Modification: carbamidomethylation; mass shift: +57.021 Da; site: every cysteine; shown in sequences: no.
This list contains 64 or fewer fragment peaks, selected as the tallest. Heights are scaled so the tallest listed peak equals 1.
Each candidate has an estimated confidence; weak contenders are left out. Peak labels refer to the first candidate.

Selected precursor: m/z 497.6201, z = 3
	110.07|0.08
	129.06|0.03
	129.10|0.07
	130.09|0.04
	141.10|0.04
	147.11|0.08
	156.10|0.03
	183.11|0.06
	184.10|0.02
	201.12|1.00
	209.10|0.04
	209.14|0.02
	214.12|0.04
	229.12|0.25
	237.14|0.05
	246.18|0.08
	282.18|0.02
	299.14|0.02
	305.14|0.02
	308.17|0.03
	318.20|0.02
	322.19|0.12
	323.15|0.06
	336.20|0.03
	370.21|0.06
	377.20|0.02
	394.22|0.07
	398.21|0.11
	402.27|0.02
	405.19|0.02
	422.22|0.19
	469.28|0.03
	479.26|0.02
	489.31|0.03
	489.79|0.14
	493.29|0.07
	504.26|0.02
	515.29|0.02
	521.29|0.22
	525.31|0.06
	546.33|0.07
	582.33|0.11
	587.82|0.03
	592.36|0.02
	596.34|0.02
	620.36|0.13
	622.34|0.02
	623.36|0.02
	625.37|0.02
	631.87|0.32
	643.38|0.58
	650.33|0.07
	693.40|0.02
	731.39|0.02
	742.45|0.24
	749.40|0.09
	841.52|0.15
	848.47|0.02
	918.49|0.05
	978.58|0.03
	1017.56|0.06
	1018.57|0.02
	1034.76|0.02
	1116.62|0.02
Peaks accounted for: 147.11 y1 +K; 246.18 y2 +V; 402.27 y4 +GV; 489.31 y5 +S; 546.33 y6 +G; 643.38 y7 +P; 322.19 y7^2; 742.45 y8 +V; 841.52 y9 +V; 978.58 y10 +H; 489.79 y10^2; 525.31 y11^2 +A; 582.33 y12^2 +N; 631.87 y13^2 +V; 229.12 b2 +DL; 650.33 b6; 749.40 b7 +V; 848.47 b8 +V; 129.10 y1-18; 130.09 y1-17; 625.37 y7-18; 623.36 y13-17^2; 731.39 b7-18; 201.12 a2; 209.10 int. AH; 209.14 int. HV-28; 214.12 int. VN; 237.14 int. HV; 299.14 int. PGSG; 308.17 int. AHV; 323.15 int. NAH; 336.20 int. HVV; 398.21 int. PGSGV; 422.22 int. VNAH; 110.07 immonium H
Best hit: DLVNAHVVPGSGVVK
Match confidence: confident, 99%
Mods: none; Molecular formula: C66H111N19O20; Calculated mass: 1489.8253 Da; Precursor mass error: +8.8 ppm; Backbone bonds with an ion: 12 of 14; Source protein: Uridine 5'-monophosphate synthase (UMPS, P11172); Residues: 338-352; Residues whose order the peaks leave open: D1-L2, G12-V13

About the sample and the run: The sample was sourced from Homo sapiens. Note that fragmentation was by HCD.